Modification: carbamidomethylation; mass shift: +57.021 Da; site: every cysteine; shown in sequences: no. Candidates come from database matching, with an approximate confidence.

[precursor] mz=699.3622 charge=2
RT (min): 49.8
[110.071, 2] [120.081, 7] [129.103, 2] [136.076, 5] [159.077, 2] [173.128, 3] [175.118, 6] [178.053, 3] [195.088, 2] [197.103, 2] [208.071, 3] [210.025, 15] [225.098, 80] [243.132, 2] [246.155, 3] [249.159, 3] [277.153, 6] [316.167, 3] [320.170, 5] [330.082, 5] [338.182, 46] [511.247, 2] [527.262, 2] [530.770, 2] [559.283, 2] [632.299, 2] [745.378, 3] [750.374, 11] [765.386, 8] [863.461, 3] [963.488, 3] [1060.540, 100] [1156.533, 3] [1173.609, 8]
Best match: SHIPAFLAGEEAR
Confidence: 0.99
Mods: none; Backbone bonds with an ion: 7 of 12; Source protein: Coproheme decarboxylase (chdC, A0A9R0NV20); Position in protein: 114-126; Neutral mass: 1396.710 Da
Ion assignments:
m/z 1060.540: y10
m/z 225.098: b2
m/z 338.182: b3
m/z 120.081: imm F
m/z 175.118: y1
m/z 320.170: b3-H2O
m/z 745.378: y7
m/z 246.155: y2
m/z 316.167: internal PAF
m/z 963.488: y9
m/z 110.071: imm H
m/z 632.299: y6
m/z 197.103: a2
m/z 530.770: y10++

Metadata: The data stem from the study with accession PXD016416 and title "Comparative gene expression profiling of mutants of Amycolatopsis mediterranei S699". The sample was taken from Amycolatopsis mediterranei S699. The digesting enzyme was trypsin. The instrument was Q Exactive.